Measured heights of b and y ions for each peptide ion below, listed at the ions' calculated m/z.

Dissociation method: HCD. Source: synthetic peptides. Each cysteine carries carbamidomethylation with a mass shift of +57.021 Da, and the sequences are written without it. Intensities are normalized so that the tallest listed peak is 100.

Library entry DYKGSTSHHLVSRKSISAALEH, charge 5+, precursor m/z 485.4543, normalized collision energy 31
156.077 -- 100 = y1
199.605 -- 3 = y3++
235.124 -- 11 = y4++
270.642 -- 2 = y5++
279.098 -- 3 = b2
285.119 -- 25 = y2
398.203 -- 33 = y3
469.241 -- 41 = y4
478.264 -- 9 = y9++
507.225 -- 6 = b9++
516.627 -- 9 = y14+++
532.946 -- 2 = b14+++
540.278 -- 15 = y5
551.246 -- 2 = b5
561.957 -- 3 = b15+++
562.313 -- 5 = y15+++
563.767 -- 5 = b10++
591.324 -- 5 = y16+++
599.652 -- 3 = b16+++
599.831 -- 2 = y11++
613.302 -- 2 = b11++
625.006 -- 2 = y17+++
627.310 -- 6 = y6
628.662 -- 4 = b17+++
649.365 -- 3 = y12++
652.341 -- 5 = b18+++
673.024 -- 4 = y19+++
676.020 -- 4 = b19+++
705.907 -- 2 = y13++
774.436 -- 3 = y14++
876.385 -- 4 = b8

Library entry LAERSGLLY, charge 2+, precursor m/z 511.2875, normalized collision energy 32
182.081 -- 54 = y1
185.128 -- 5 = b2
295.165 -- 14 = y2
364.208 -- 1 = b7++
470.272 -- 3 = b4
614.326 -- 15 = b6
708.404 -- 3 = y6
727.410 -- 100 = b7
837.446 -- 16 = y7
840.494 -- 52 = b8
908.484 -- 13 = y8

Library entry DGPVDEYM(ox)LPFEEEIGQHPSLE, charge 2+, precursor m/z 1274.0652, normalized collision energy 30
270.108 -- 26 = b3
369.177 -- 34 = b4
445.229 -- 48 = y4
484.204 -- 25 = b5
582.288 -- 37 = y5
613.246 -- 41 = b6
710.347 -- 5 = y6
756.354 -- 10 = y13++
767.368 -- 86 = y7
776.310 -- 42 = b7
812.896 -- 3 = y14++
880.452 -- 31 = y8
923.345 -- 69 = b8
1009.495 -- 25 = y9
1036.429 -- 84 = b9
1138.537 -- 28 = y10
1188.041 -- 13 = y20++
1216.552 -- 5 = y21++
1267.580 -- 18 = y11
1280.550 -- 3 = b11
1414.649 -- 8 = y12
1511.701 -- 100 = y13
1624.785 -- 4 = y14

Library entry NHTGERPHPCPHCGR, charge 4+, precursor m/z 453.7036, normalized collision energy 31
175.119 -- 2 = y1
232.140 -- 6 = y2
252.109 -- 48 = b2
265.119 -- 3 = y4++
313.645 -- 29 = y5++
348.165 -- 2 = b6++
353.157 -- 3 = b3
373.164 -- 2 = y9+++
392.171 -- 42 = y3
393.660 -- 3 = y6++
425.198 -- 57 = y10+++
442.187 -- 64 = y7++
465.220 -- 22 = b8++
468.212 -- 8 = y11+++
487.219 -- 32 = y12+++
520.902 -- 100 = y13+++
529.230 -- 21 = y4
559.243 -- 2 = y9++
566.588 -- 4 = y14+++
593.762 -- 8 = b10++
626.283 -- 85 = y5
730.325 -- 3 = y12++
786.313 -- 9 = y6
883.366 -- 11 = y7

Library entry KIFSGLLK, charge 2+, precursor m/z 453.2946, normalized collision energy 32
147.113 -- 28 = y1
242.186 -- 10 = b2
260.197 -- 20 = y2
373.281 -- 2 = y3
389.255 -- 1 = b3
430.302 -- 7 = y4
517.334 -- 20 = y5
533.308 -- 3 = b5
646.392 -- 16 = b6
664.403 -- 100 = y6
759.476 -- 6 = b7
777.487 -- 56 = y7

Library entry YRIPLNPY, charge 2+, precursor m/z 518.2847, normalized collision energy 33
182.081 -- 2 = y1
265.658 -- 3 = b4++
279.134 -- 96 = y2
320.172 -- 9 = b2
379.221 -- 2 = b6++
393.177 -- 2 = y3
427.748 -- 1 = b7++
433.256 -- 13 = b3
530.309 -- 2 = b4
643.393 -- 22 = b5
757.436 -- 100 = b6

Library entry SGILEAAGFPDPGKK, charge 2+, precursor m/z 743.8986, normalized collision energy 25
147.113 -- 6 = y1
258.145 -- 28 = b3
275.208 -- 1 = y2
371.229 -- 14 = b4
429.282 -- 100 = y4
500.271 -- 14 = b5
544.309 -- 1 = y5
558.788 -- 5 = y11++
571.309 -- 15 = b6
615.330 -- 27 = y12++
641.362 -- 33 = y6
642.346 -- 26 = b7
671.872 -- 5 = y13++
699.367 -- 12 = b8
788.430 -- 12 = y7
845.452 -- 59 = y8
846.436 -- 47 = b9
916.489 -- 45 = y9
987.526 -- 46 = y10
1058.515 -- 29 = b11
1116.568 -- 31 = y11
1212.589 -- 1 = b13
1229.652 -- 8 = y12
1340.684 -- 4 = b14

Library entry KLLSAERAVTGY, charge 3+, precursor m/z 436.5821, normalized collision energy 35
182.081 -- 100 = y1
239.103 -- 30 = y2
242.186 -- 9 = b2
340.150 -- 4 = y3
355.270 -- 6 = b3
399.745 -- 7 = b7++
435.264 -- 14 = b8++
442.302 -- 2 = b4
484.798 -- 12 = b9++
535.322 -- 5 = b10++
563.833 -- 11 = b11++
869.520 -- 2 = b8